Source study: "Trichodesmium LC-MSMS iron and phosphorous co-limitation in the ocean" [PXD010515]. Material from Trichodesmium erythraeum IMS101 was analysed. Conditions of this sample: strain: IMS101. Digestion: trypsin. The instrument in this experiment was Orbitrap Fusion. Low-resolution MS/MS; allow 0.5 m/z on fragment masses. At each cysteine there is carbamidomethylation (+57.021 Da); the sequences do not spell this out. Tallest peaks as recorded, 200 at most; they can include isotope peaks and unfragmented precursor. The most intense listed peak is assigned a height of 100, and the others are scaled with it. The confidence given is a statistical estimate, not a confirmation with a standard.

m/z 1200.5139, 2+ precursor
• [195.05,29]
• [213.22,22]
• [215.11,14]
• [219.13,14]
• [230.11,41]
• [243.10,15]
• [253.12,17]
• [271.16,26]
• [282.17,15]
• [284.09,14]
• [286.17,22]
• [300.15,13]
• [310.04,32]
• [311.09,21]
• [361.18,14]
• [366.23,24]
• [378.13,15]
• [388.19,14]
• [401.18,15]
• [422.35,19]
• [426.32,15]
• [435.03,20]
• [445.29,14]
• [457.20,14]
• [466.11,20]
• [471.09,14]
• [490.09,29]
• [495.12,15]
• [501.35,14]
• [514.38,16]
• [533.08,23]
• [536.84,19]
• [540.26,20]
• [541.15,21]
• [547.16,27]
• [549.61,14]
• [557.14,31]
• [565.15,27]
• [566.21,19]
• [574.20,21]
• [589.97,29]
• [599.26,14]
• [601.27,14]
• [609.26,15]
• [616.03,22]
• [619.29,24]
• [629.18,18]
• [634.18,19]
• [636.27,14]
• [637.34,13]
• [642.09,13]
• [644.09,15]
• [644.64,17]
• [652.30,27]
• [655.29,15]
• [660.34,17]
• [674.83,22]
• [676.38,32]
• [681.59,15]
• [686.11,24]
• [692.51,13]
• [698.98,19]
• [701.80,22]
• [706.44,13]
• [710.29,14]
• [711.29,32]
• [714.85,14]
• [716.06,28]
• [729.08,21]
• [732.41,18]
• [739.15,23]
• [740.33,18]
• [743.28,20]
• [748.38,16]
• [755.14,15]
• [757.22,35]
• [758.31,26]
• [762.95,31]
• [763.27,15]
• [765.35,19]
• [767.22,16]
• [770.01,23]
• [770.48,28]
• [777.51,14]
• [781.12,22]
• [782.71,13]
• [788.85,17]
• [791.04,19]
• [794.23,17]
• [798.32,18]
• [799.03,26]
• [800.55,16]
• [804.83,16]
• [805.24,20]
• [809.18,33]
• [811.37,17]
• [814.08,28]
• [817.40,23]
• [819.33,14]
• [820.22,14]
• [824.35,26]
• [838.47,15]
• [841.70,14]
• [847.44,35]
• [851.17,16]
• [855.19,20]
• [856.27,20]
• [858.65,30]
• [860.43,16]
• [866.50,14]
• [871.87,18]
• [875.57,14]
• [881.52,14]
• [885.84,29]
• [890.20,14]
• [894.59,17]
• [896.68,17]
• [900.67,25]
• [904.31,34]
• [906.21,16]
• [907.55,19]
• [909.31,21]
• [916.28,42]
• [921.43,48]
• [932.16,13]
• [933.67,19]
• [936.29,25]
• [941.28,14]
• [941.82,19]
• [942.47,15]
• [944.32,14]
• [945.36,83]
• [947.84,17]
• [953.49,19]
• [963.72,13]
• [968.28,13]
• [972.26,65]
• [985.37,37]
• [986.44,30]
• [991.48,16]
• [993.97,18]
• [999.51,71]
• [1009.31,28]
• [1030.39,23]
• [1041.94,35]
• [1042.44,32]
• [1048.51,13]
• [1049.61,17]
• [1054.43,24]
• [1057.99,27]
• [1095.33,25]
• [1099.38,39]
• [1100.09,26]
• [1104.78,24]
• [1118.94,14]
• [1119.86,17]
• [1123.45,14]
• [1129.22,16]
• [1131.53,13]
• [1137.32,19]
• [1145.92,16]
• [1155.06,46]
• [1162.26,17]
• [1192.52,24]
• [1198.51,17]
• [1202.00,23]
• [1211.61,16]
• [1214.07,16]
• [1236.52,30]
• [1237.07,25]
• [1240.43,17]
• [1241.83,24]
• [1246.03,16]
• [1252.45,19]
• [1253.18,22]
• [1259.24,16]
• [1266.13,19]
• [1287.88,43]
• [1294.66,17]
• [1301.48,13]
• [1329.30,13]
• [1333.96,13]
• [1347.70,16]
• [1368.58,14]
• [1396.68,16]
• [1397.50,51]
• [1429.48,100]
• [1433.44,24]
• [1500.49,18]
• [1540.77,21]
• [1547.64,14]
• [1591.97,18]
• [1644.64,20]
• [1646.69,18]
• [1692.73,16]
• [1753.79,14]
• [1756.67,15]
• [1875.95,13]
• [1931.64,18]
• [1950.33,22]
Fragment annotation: 565.15 is y5; 1429.48 is y13; 1756.67 is y16; 195.05 is b2; 310.04 is b3; 557.14 is b5; 644.09 is b6; 757.22 is b7; 856.27 is b8; 1042.44 is b10; 739.15 is b7-H2O; 282.17 is a3
Possible identities:
1. GHDCSSIVDASLTMVM[Oxidation]DGDM[Oxidation]VK | 65%
2. GHDCSSIVDASLTM[Oxidation]VMDGDM[Oxidation]VK | 25%
3. anything else | 10%
Too few site-determining ions to place the modification firmly.